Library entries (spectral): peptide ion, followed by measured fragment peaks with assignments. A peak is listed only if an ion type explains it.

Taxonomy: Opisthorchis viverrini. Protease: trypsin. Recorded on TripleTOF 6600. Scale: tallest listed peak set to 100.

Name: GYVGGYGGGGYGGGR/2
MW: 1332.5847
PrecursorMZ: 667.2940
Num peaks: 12
136.0752 20 immonium Y
193.1008 33 a2+
221.0896 60 b2+
346.1773 24 y4+
377.1869 13 b4+
658.3010 20 p-H2O++
680.3085 40 y8+
737.3199 73 y9+
900.3809 34 y10+
957.4174 53 y11+
1014.4440 100 y12+
1113.5289 15 y13+
P(correct): 0.99